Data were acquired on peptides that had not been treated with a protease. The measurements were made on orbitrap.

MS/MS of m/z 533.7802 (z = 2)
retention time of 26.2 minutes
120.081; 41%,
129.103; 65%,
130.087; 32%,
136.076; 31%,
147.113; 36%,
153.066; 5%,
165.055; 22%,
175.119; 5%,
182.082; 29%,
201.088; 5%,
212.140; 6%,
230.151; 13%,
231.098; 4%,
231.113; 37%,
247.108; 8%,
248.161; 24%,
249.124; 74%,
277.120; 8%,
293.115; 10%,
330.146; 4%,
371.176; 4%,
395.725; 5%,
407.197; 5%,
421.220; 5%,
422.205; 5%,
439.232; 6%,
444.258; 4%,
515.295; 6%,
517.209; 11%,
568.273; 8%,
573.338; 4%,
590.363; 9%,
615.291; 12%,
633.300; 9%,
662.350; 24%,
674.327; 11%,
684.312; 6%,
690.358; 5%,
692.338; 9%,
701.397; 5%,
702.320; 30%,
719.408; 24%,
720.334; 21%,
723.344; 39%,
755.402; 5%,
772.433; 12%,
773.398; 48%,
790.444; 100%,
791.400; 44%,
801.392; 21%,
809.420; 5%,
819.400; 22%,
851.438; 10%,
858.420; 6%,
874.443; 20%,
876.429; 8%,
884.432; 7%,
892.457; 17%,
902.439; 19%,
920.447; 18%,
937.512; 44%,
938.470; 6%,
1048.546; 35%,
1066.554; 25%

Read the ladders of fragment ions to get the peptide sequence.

Neutral precursor mass: 1065.546 Da, from m/z 533.7802 at charge 2+.

y series read C-terminus first; origin at water plus a proton (19.018):
y1 147.113: +128.095 = K
y2 248.161: +101.048 = T
y? 590.363: +342.202 = residues not identified by this step
y? 719.408: +129.045 = E
y? 790.444: +71.036 = A
y? 937.512: +147.068 = F
Last y ion to whole peptide (MH+): 129.04 = E

In the b series, reading runs from the N-terminus and begins at a proton (1.007):
b2 277.120: +276.113 = possibly E + F
b? 633.300: +356.180 = residues not identified by this step
b? 720.334: +87.034 = S
b? 819.400: +99.066 = V
b? 920.447: +101.047 = T
Whole peptide (MH+, less water) minus the last b ion: 128.10 = K

From b 633.300, y 590.363 and the neutral mass: 156.10 = R

The spectrum matches EFAERSVTK, whose calculated mass is 1065.545 Da.

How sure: very strong
Fragment matches:
120.081 imm F
129.103 y1-H2O
130.087 y1-NH3
147.113 y1
201.088 int(AE)
230.151 y2-H2O
248.161 y2
249.124 a2
277.120 b2
330.146 b3-H2O
395.725 y7 2+
444.258 int(RSVT)
573.338 y5-NH3
590.363 y5
615.291 b5-H2O
633.300 b5
692.338 a6
701.397 y6-H2O
702.320 b6-H2O
719.408 y6
720.334 b6
772.433 y7-H2O
790.444 y7
801.392 b7-H2O
819.400 b7
892.457 a8
902.439 b8-H2O
920.447 b8
937.512 y8
1066.554 precursor